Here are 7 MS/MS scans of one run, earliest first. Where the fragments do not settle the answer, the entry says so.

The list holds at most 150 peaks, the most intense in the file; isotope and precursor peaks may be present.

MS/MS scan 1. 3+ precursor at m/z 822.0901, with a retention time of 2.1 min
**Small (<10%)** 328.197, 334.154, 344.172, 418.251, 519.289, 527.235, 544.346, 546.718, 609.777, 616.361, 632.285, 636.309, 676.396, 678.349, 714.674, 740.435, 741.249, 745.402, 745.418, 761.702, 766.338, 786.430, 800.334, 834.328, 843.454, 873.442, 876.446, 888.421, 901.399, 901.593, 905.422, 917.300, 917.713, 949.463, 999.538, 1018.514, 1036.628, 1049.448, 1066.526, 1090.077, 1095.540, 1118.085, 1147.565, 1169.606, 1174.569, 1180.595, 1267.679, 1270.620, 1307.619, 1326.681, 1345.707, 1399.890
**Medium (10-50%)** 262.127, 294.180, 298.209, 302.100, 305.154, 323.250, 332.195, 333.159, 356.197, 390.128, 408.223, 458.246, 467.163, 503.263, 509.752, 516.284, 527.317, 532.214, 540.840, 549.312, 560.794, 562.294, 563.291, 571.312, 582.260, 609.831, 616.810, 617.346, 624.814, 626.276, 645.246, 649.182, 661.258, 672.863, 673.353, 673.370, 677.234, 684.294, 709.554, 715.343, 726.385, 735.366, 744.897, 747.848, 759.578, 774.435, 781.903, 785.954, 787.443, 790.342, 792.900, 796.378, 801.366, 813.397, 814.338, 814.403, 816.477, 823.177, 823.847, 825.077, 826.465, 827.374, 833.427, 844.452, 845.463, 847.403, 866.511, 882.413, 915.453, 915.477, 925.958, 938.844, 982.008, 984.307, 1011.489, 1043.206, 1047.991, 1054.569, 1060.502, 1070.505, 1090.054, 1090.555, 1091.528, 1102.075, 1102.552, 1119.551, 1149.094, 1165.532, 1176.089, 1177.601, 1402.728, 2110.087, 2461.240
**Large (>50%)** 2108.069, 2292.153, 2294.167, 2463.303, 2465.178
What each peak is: y4 at 519.289, y6 at 673.353, y7 at 786.430, y8 at 915.477, y8++ at 458.246, y10 at 1119.551, y11++ at 624.814, y18 at 2108.069, y19++ at 1090.054, b4 at 356.197, b5 at 503.263, b8 at 844.452, b12++ at 672.863, y10-NH3 at 1102.552, b12-H2O at 1326.681, b17-H2O++ at 915.453, a4 at 328.197, b12++ M+1 at 673.370, b8 M+1 at 845.463, y19++ M+1 at 1090.555
Proposed peptide: GINAFIVEKGWEGFEIGPKEDK with an M+1 precursor (confidence 25%) or other (confidence 75%)
Observed mass: 2463.248 Da (M+1 peak)

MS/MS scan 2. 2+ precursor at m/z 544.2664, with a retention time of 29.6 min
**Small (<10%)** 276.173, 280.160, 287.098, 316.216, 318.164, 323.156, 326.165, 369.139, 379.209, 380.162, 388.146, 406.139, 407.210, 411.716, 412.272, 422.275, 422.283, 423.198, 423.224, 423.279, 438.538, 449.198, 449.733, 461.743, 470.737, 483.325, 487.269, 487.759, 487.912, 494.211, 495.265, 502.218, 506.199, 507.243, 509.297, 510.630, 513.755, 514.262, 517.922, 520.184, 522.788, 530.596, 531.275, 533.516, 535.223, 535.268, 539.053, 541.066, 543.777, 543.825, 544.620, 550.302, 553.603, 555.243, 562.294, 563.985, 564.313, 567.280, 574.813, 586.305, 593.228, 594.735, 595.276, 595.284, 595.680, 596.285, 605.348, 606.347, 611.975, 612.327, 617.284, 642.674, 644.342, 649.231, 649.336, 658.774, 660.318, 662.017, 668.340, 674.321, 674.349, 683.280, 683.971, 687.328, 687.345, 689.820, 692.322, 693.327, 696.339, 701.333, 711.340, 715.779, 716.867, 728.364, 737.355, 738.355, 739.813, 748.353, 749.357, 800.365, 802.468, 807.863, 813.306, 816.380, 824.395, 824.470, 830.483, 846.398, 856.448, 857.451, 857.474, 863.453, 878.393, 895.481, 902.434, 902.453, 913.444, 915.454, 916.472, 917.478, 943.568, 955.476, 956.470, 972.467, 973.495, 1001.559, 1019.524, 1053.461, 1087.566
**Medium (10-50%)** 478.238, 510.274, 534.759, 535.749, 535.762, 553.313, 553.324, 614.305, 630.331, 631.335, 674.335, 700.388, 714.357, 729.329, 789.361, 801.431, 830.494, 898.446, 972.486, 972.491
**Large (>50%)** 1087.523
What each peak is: y3 at 422.275, y4 at 553.313, y5 at 700.388, y6 at 801.431, y8 at 972.491, b3 at 287.098, b4 at 388.146, b5 at 535.223, b7 at 813.306, y7-NH3 at 898.446, y7-NH3++ at 449.733, y8-NH3 at 955.476, y8-NH3++ at 478.238, b6-NH3 at 649.231, p-H2O++ at 535.268, p-NH3++ at 535.749, p at 1087.523, int. TFM at 380.162, int. MFK at 407.210, y8 M+1 at 973.495
Proposed peptide: N[Deamidated]GNTFMFKK (confidence 95%)
Error: +1.3 ppm
Explained intensity: 28%
Observed mass: 1086.518 Da
Residues the ladder does not order: G2-N3

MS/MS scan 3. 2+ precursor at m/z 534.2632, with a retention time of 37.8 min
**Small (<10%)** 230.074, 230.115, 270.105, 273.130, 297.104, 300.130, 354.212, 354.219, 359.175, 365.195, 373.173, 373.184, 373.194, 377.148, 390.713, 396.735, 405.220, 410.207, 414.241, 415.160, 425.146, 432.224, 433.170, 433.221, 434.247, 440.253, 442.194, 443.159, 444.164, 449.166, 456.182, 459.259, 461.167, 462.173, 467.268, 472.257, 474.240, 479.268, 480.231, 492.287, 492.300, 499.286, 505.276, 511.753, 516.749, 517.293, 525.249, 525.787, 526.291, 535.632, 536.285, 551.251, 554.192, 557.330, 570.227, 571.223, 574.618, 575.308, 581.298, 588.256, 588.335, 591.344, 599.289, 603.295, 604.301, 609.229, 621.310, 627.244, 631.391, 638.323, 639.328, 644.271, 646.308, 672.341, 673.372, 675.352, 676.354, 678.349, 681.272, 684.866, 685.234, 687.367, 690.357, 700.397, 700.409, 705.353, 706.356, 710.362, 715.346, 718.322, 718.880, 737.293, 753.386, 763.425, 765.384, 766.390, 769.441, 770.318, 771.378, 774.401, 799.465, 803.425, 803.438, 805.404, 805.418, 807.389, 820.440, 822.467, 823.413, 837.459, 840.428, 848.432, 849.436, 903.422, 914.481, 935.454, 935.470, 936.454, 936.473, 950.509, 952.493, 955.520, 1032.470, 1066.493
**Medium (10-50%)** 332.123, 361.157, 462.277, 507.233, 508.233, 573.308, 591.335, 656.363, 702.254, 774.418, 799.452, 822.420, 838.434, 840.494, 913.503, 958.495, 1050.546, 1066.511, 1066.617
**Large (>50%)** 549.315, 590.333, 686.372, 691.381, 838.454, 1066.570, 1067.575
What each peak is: y4 at 462.277, y5 at 590.333, y6 at 691.381, y7 at 838.454, y8 at 952.493, b3 at 377.148, b6 at 737.293, y5-NH3 at 573.308, y6-H2O at 673.372, y7-H2O at 820.440, y8-NH3 at 935.470, b4-NH3 at 461.167, int. TQM at 361.157, int. QMI at 373.194, int. TQMI at 474.240, b4-NH3 M+1 at 462.173, y5 M+1 at 591.335, y8-NH3 M+1 at 936.473
Proposed peptide: N[Deamidated]NFTQMIAK (confidence 50%) or NN[Deamidated]FTQMIAK (confidence 45%)
Localization is not certain.
Observed mass: 1066.512 Da

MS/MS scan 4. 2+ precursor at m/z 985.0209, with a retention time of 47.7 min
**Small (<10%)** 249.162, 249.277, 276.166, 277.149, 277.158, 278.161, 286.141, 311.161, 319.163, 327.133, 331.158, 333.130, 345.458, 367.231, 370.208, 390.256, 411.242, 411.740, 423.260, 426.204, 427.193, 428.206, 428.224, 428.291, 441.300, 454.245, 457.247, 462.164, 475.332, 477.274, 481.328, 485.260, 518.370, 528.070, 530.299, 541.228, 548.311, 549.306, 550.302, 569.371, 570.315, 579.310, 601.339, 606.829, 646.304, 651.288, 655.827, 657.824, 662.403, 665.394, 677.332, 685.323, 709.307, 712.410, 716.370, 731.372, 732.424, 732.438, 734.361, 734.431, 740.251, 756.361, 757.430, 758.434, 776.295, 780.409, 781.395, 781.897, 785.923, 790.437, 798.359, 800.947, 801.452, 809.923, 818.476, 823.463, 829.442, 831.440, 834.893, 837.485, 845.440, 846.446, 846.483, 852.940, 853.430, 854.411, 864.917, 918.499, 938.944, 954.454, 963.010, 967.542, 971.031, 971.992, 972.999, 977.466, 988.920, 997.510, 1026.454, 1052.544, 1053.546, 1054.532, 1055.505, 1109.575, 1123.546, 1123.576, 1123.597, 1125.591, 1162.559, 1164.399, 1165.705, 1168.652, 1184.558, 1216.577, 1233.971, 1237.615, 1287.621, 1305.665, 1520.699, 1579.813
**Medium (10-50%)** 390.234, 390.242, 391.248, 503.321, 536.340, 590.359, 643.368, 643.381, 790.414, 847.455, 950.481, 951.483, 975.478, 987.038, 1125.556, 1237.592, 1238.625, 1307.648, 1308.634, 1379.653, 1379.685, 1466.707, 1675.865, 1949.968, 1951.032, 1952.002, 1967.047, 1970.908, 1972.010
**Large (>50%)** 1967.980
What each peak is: y3 at 423.260, y4 at 536.340, y5 at 665.394, y9 at 1052.544, y10 at 1123.576, y11 at 1237.615, y12 at 1308.634, y13 at 1379.685, y14 at 1466.707, y15 at 1579.813, y15++ at 790.414, b2 at 277.158, b3 at 390.242, b4 at 503.321, b5 at 590.359, b7 at 732.438, b8 at 846.483, y12-NH3++ at 646.304, y15-H2O++ at 781.395, y16-NH3 at 1675.865, b6-H2O at 643.381, b8-NH3 at 829.442, b13-NH3 at 1287.621, a2 at 249.162, a4 at 475.332, y15-H2O++ M+1 at 781.897, y11 M+1 at 1238.625
Proposed peptide: YLIISAANATN[Deamidated]GNELYIK (confidence 55%) or YLIISAANATNGN[Deamidated]ELYIK (confidence 30%) or YLIISAAN[Deamidated]ATNGNELYIK (confidence 10%)
Localization is not certain.
Observed mass: 1968.027 Da

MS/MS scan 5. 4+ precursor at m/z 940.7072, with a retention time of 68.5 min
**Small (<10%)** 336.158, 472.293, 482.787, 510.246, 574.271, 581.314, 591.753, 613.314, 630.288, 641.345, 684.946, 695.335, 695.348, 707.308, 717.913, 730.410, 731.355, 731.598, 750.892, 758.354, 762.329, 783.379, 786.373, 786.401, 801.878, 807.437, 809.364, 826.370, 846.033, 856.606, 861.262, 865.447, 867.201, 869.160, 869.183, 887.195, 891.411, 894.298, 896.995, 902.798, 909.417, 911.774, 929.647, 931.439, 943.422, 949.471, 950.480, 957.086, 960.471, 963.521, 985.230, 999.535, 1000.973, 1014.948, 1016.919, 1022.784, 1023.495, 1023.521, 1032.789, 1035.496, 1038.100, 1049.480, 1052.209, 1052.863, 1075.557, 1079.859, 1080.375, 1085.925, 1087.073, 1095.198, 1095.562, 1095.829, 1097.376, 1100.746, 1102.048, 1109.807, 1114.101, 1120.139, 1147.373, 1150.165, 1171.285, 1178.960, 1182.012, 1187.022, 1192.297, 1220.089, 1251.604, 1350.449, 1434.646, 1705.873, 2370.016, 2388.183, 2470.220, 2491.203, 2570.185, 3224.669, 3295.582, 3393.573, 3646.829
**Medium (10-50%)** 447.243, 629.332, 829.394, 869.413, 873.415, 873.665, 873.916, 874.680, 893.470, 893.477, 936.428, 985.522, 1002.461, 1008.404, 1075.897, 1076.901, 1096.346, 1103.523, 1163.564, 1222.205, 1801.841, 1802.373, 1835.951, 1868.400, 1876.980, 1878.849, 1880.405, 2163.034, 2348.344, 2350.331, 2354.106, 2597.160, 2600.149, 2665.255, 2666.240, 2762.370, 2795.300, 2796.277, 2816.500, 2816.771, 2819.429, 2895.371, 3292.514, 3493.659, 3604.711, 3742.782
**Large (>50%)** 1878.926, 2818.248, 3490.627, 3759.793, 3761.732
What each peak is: y8 at 893.470, y8++ at 447.243, y18 at 2163.034, y19++ at 1163.564, y20++ at 1220.089, y22 at 2665.255, y24 at 2895.371, y27 at 3292.514, y28 at 3393.573, y29 at 3490.627, y29++++ at 873.415, y30++ at 1802.373, b8 at 865.447, b10 at 1095.562, p++ at 1880.405, p at 3759.793, y29++++ M+1 at 873.665, y29++++ M+2 at 873.916, y22 M+1 at 2666.240
Proposed peptide: VGLPTSFYVMPELYYTHFKN[Deamidated]DFTDPVSNTTFK (confidence 55%) or other (confidence 45%)
Observed mass: 3758.800 Da

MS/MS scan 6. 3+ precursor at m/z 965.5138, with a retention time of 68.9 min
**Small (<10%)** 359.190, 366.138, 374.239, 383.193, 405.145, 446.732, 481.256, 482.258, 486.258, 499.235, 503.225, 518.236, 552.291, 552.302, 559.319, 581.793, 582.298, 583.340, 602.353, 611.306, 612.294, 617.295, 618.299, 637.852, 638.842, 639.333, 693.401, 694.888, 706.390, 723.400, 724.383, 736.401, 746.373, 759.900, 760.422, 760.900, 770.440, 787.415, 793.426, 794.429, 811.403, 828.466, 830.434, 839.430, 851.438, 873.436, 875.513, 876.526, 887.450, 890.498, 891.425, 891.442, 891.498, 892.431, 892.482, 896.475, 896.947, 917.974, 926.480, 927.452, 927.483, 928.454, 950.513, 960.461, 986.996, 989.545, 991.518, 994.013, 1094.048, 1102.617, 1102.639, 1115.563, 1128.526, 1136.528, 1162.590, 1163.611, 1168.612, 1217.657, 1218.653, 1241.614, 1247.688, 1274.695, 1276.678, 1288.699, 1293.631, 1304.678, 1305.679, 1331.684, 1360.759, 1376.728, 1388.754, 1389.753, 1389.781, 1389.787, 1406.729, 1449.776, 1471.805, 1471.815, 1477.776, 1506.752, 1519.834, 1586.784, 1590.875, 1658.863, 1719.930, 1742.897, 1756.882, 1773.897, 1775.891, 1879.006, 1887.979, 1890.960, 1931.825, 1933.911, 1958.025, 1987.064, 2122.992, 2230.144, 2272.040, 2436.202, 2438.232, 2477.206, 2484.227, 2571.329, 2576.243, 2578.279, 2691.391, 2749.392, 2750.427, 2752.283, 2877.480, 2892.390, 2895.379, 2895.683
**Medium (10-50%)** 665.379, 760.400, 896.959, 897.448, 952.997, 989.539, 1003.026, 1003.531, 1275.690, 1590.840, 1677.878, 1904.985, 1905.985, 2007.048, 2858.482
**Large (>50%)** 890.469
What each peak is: y3 at 374.239, y5 at 559.319, y6 at 706.390, y7 at 793.426, y8 at 890.469, y9 at 989.539, y10 at 1102.617, y11 at 1217.657, y12 at 1304.678, y14 at 1506.752, y21 at 2230.144, y21++ at 1115.563, b4 at 481.256, b5 at 552.302, b6 at 665.379, b8 at 875.513, b11 at 1162.590, b11++ at 581.793, b12 at 1275.690, b13 at 1388.754, b13++ at 694.888, b14++ at 760.400, b15 at 1590.840, b16 at 1677.878, b16++ at 839.430, b17++ at 896.947, b19++ at 1003.026, b22++ at 1168.612, y8-NH3 at 873.436, y9-H2O++ at 486.258, y22-NH3++ at 1163.611, b15-NH3++ at 787.415, b16-H2O++ at 830.434, b17-NH3 at 1775.891, b18-H2O at 1887.979, b19-H2O at 1987.064, b19-H2O++ at 994.013, a13 at 1360.759, int. PIGN[Deamidated] at 383.193, int. MASD at 405.145, int. PIGN[Deamidated]DL at 611.306, b11++ M+1 at 582.298, b14++ M+1 at 760.900, y7 M+1 at 794.429, b17++ M+1 at 897.448, b19++ M+1 at 1003.531, y11 M+1 at 1218.653, y12 M+1 at 1305.679, b13 M+1 at 1389.753
Proposed peptide: VMHIALPIGN[Deamidated]DLLMASDIVPSFGQNLK (confidence 85%) or other (confidence 15%)
Error: +3.9 ppm
Explained intensity: 51%
Observed mass: 2893.520 Da
Residues the ladder does not order: V1-I4, P7-I8, G9-D11, G23-Q24, N25-K27

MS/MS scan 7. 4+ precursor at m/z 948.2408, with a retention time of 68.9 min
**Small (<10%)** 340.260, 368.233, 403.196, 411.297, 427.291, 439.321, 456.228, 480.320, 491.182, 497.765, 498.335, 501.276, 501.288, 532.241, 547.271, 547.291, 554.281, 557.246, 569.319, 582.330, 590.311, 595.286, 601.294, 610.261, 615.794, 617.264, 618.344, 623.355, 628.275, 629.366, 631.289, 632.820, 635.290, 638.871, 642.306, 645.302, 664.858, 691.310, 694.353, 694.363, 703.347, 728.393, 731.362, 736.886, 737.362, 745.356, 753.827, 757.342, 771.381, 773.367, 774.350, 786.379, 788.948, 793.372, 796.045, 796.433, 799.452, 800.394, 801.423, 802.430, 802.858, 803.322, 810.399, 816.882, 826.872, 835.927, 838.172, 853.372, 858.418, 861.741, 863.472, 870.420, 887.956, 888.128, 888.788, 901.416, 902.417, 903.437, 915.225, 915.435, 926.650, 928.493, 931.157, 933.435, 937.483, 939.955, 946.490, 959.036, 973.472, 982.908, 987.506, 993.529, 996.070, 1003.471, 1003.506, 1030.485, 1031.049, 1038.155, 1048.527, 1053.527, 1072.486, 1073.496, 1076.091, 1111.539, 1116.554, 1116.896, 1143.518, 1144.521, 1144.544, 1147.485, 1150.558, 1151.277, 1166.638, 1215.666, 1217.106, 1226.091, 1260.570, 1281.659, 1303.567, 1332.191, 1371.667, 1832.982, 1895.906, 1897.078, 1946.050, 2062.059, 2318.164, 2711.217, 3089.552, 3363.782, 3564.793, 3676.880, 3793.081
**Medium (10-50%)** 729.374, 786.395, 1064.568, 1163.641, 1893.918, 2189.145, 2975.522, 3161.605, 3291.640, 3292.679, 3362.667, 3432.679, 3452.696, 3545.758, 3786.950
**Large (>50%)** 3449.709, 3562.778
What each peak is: y5 at 547.291, y6 at 694.353, y9 at 1064.568, y10 at 1163.641, y10++ at 582.330, y11++ at 638.871, y16 at 1832.982, y17 at 1946.050, y18++ at 1031.049, y20 at 2189.145, y21 at 2318.164, y22++ at 1217.106, y24+++ at 888.128, y28 at 3161.605, y33 at 3676.880, b3 at 340.260, b4 at 427.291, b5 at 498.335, b6 at 629.366, b13++ at 736.886, y31-H2O at 3432.679, y32-H2O at 3545.758, b5-H2O at 480.320, b8-H2O at 796.433
Proposed peptide: LLLSAMANWQTKN[Deamidated]EGADIEEANLIVKEIFVDSAR (confidence 55%) or LLLSAMAN[Deamidated]WQTKNEGADIEEANLIVKEIFVDSAR (confidence 25%) or LLLSAMANWQ[Deamidated]TKNEGADIEEANLIVKEIFVDSAR (confidence 15%)
Localization is not certain.
Observed mass: 3788.934 Da

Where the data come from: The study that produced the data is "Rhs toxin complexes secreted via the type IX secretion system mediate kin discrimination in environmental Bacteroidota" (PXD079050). Sample: Chryseobacterium nematophagum. The study asks how Rhs toxin complexes (RtnA, RtnB, RtnC) of Chryseobacterium nematophagum are secreted and whether secretion depends on the type IX secretion system. Culture supernatant proteins (secretomes) from wild type and a T9SS mutant were compared by label-free proteomics, three replicates each. Protein digestion was performed with trypsin. Recorded on timsTOF HT.